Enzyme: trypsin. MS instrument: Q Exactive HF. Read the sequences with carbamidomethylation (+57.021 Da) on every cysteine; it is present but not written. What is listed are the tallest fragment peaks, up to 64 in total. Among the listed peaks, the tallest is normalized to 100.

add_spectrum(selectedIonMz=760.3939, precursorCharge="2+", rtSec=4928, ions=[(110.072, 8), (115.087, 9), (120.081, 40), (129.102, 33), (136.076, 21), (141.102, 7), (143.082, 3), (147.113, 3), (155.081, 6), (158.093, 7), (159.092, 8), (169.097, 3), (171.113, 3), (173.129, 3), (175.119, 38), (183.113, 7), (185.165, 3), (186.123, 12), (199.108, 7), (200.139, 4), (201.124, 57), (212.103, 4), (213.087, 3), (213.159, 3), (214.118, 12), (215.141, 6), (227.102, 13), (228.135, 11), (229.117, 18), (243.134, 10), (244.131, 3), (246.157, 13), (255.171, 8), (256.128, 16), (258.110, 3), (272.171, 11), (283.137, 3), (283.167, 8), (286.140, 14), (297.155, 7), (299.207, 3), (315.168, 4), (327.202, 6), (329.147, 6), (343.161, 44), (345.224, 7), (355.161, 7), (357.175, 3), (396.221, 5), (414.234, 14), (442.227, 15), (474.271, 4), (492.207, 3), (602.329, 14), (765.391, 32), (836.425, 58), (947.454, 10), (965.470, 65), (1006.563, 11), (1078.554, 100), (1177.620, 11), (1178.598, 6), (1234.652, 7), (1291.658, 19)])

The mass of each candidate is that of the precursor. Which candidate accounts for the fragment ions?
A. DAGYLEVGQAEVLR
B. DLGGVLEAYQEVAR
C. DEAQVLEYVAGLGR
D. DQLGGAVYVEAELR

B
For the b and y ions, the match counts are 1 for A, 16 for B, 2 for C and 2 for D.

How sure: very strong
Ions assigned: 1078.554 y9; 965.470 y8; 836.425 y7; 201.124 a2; 343.161 b4; 175.119 y1; 765.391 y6; 136.076 immonium Y; 1291.658 y12; 229.117 b2; 442.227 b5; 286.140 b3; 414.234 a5; 602.329 y5; 246.157 y2; 214.118 int GGV; 228.135 int LGG; 1177.620 y10; 243.134 int LE; 947.454 y8-H2O; 1234.652 y11; 345.224 y3; 158.093 y1-NH3; 215.141 int LE-CO; 327.202 int LGGV; 315.168 a4; 474.271 y4; 258.110 int QE; 213.159 int VL; 171.113 int LG; 357.175 int QEV; 492.207 int EAYQ; 185.165 int VL-CO